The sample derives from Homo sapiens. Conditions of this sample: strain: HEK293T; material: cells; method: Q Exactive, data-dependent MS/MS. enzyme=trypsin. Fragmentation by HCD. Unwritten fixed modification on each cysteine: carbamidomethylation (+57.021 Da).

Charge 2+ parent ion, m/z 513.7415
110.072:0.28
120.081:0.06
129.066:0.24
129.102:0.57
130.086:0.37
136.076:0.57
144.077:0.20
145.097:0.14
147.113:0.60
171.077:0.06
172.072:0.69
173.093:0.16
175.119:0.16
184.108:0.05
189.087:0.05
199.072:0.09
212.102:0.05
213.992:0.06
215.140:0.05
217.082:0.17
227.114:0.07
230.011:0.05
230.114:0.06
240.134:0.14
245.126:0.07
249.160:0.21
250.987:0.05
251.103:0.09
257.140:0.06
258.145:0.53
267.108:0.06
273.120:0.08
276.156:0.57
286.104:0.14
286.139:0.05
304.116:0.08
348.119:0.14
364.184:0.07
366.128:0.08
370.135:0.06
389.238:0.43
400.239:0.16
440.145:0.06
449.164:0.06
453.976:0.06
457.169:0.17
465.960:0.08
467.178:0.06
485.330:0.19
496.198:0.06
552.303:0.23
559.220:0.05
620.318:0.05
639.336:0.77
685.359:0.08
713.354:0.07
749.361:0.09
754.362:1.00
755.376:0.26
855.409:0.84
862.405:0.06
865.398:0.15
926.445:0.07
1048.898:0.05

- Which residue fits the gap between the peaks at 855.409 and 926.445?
  The interval measures 71.036 and matches alanine (A), residue mass 71.037.

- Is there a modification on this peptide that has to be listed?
  Yes, as follows: carbamylation on the N-terminus.

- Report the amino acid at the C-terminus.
  Lysine (K).

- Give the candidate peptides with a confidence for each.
  (+43.01)-GATDSYIEK
Reliability: firm

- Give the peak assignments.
  y1 +K = 147.113; y2 +E = 276.156; y3 +I = 389.238; y4 +Y = 552.303; y5 +S = 639.336; y6 +D = 754.362; y7 +T = 855.409; y8 +A = 926.445; b2 +(+43.01)-GA = 172.072; b3 +T = 273.120; y1-18 = 129.102; y1-17 = 130.086; y2-18 = 258.145; b4-18 = 370.135; b5-18 = 457.169; a2 = 144.077; a3 = 245.126; int. AT-28 = 145.097; int. AT = 173.093; int. TD-28 = 189.087; int. TD-18 = 199.072; int. TD = 217.082; int. SY = 251.103; int. TDS-18 = 286.104; int. TDS = 304.116; int. DSY-18 = 348.119; int. SYI = 364.184; int. DSY = 366.128; int. TDSY = 467.178; immonium Y = 136.076

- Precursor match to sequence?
  The m/z calculates to 513.7406, so the error is +1.8 ppm.

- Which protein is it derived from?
  DNA-directed RNA polymerase III subunit RPC2 (POLR3B, Q9NW08), residues 860 to 868.

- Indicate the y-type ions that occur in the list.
  y1, y2, y3, y4, y5, y6, y7 and y8.

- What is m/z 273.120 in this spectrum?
  m/z 273.120 is due to b3, that is, the first 3 residues (GAT), charge 1+.